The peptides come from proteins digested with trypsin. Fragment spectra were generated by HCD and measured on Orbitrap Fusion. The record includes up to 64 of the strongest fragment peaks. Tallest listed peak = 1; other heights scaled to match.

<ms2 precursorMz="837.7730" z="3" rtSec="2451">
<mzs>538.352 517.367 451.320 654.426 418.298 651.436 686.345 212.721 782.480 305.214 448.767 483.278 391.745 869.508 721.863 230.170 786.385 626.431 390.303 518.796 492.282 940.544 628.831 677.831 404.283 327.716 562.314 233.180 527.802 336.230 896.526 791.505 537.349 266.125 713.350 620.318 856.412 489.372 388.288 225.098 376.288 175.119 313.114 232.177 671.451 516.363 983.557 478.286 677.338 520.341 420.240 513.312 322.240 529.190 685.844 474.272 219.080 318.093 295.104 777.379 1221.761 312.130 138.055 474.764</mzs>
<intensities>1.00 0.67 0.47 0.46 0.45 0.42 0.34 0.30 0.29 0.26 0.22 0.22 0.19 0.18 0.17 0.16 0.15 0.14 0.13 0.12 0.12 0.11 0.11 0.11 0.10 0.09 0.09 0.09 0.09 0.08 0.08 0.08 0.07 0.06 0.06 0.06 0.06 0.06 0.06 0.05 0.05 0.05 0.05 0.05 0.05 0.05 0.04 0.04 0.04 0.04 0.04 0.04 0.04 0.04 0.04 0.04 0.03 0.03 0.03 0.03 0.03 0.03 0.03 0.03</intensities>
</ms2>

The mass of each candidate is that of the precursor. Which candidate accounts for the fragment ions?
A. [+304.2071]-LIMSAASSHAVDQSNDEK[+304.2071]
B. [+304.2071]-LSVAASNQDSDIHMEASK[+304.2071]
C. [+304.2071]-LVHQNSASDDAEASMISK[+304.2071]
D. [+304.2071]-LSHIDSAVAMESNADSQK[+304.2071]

[+304.2071]-LVHQNSASDDAEASMISK[+304.2071], labeled C.

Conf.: confident
Assignments:
219.080	internal SM
266.125	internal HQ
305.214	cleaved tag
318.093	internal SDD
327.716	b3²⁺
390.303	a1
391.745	b4²⁺
418.298	b1
448.767	b5²⁺
451.320	y1
483.278	b6-H2O²⁺
489.372	a2
492.282	b6²⁺
517.367	b2
518.796	b7-H2O²⁺
520.341	y2-H2O
527.802	b7²⁺
538.352	y2
562.314	b8-H2O²⁺
620.318	b9-NH3²⁺
626.431	a3
628.831	b9²⁺
651.436	y3
654.426	b3
677.338	b10-H2O²⁺
677.831	b10-NH3²⁺
685.844	y10²⁺
686.345	b10²⁺
713.350	b11-NH3²⁺
721.863	b11²⁺
777.379	b12-H2O²⁺
782.480	b4
786.385	b12²⁺
856.412	b14-H2O²⁺
869.508	y5
896.526	b5
940.544	y6
983.557	b6